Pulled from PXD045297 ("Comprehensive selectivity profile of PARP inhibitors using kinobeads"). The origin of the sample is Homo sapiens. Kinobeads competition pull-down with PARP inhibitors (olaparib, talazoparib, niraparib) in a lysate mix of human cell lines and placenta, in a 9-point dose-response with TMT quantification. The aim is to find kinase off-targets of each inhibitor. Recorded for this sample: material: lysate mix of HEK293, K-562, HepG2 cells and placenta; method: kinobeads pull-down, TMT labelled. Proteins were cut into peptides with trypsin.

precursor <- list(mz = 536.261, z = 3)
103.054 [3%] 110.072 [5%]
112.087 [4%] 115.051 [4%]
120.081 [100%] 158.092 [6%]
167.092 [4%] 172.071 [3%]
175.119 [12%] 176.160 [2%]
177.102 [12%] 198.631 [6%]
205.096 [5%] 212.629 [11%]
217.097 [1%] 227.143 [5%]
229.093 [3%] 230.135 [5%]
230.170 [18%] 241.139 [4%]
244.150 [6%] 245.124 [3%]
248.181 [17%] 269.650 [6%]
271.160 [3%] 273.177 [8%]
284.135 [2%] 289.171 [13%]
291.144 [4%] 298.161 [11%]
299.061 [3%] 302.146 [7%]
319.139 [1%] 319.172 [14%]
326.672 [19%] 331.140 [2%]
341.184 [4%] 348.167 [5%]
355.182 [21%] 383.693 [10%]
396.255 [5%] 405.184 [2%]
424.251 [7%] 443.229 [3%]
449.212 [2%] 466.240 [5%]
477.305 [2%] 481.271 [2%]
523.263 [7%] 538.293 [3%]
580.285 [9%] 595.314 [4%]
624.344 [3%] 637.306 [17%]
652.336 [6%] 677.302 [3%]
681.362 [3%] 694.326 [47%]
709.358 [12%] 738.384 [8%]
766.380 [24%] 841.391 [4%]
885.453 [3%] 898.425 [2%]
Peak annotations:
175.119 → y1
319.172 → y3
466.240 → y4
523.263 → y5
580.285 → y6
637.306 → y7
694.326 → y8
841.391 → y9
898.425 → y10
424.251 → b1
212.629 → b1^2
481.271 → b2
241.139 → b2^2
538.293 → b3
269.650 → b3^2
595.314 → b4
298.161 → b4^2
652.336 → b5
326.672 → b5^2
709.358 → b6
355.182 → b6^2
766.380 → b7
383.693 → b7^2
158.092 → y1-NH3
245.124 → y2-NH3
302.146 → y3-NH3
449.212 → y4-NH3
677.302 → y8-NH3
396.255 → a1
624.344 → a5
681.362 → a6
738.384 → a7
115.051 → internal GG
172.071 → internal GGG
177.102 → internal GF-CO
205.096 → internal GF
229.093 → internal GGGG
319.139 → internal GGGF
110.072 → imm. H
112.087 → imm. R-NH3
120.081 → imm. F
230.170 → whole tag
Call: (+229.16)-H(+57.02)GGGGGGFGGGGFGSR
Match probability: 90%
Next best: none
Intensity explained: 81%
Bond coverage: 14 of 15
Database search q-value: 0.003
Neutral mass: 1605.761 Da
Residues the ladder does not order: G14-S15